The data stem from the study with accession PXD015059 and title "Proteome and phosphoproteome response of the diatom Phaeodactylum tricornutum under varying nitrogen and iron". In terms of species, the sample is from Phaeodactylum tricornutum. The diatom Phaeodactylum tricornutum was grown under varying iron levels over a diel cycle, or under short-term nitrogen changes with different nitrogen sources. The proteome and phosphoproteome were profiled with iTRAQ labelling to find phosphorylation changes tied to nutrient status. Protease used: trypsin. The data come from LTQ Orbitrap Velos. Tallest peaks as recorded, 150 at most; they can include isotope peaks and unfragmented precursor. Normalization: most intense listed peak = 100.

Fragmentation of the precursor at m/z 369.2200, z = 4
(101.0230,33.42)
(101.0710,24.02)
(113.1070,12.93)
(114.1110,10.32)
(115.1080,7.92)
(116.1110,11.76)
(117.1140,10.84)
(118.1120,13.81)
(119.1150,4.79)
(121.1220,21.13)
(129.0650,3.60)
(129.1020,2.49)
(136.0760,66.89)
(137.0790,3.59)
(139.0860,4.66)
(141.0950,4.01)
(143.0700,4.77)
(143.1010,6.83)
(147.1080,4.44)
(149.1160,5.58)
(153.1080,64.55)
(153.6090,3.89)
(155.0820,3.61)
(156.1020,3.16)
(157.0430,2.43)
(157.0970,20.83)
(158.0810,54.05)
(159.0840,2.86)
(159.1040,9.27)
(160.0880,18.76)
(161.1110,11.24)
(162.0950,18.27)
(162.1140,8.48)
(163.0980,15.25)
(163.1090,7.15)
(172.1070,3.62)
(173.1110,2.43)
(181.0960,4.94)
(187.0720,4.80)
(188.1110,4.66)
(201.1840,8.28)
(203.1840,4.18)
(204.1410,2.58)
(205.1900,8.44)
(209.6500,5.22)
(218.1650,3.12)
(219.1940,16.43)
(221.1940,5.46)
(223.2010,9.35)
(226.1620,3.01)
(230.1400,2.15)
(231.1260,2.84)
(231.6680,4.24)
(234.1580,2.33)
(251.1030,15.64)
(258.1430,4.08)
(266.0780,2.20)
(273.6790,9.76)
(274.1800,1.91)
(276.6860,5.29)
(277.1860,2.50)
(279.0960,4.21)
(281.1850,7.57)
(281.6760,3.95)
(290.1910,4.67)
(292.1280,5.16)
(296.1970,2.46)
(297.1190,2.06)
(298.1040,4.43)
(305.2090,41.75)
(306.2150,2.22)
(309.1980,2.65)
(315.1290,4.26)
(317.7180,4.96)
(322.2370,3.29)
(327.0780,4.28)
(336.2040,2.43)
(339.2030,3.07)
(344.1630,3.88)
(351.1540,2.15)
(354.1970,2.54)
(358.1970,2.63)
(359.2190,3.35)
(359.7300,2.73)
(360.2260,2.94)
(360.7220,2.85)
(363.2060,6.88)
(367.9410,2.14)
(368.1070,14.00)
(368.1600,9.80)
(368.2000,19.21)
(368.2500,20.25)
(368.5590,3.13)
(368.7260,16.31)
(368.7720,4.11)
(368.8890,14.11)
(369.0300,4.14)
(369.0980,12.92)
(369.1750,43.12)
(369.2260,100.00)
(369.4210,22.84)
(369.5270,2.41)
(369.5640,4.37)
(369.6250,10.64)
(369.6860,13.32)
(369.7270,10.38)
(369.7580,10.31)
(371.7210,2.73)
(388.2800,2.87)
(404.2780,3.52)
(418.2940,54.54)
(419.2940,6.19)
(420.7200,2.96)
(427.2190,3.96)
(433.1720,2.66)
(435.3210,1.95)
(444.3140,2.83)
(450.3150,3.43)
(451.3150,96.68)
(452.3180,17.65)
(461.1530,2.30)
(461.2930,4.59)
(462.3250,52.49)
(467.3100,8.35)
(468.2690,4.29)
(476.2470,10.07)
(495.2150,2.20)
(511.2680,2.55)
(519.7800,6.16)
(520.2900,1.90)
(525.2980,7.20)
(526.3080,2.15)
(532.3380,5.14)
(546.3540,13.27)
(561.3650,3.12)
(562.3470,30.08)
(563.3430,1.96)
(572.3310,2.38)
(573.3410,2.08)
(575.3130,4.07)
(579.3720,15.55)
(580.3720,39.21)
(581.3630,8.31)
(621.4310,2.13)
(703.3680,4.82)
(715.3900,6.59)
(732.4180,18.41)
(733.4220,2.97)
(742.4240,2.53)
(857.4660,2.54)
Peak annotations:
- y1 +K[iTRAQ8plex], 451.3150
- y1(2+), 226.1620
- y2 +Q, 579.3720
- y2(2+), 290.1910
- y3(2+) +Y, 371.7210
- y4 +D, 857.4660
- b1 +[iTRAQ8plex]-L, 418.2940
- b2 +Q, 546.3540
- b4 +AD, 732.4180
- y2-18, 561.3650
- y2-17, 562.3470
- y2-17(2+), 281.6760
- y3-17(2+), 363.2060
- y4-17(2+), 420.7200
- y6-18(2+), 519.7800
- b4-17, 715.3900
- internal QAD, 315.1290
- immonium Q, 101.0710
- immonium Y, 136.0760
- whole tag, 305.2090
- tag reporter, 113.1070
- tag reporter, 114.1110
- tag reporter, 115.1080
- tag reporter, 116.1110
- tag reporter, 117.1140
- tag reporter, 118.1120
- tag reporter, 119.1150
- tag reporter, 121.1220
- immonium Y iso1, 137.0790
- whole tag iso1, 306.2150
- b1 iso1, 419.2940
- y1 iso1, 452.3180
- b4 iso1, 733.4220
Ranking: {"[iTRAQ8plex]-LQADYQK[iTRAQ8plex]": "almost certain, 99%"}
Elemental formula: C52[13C]14H108N16[15N]2O19
Mass error: +4.1 ppm
Cleavages seen: 6 of 6
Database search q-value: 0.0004
Protein's organism: Phaeodactylum tricornutum
Precursor neutral mass: 1472.851 Da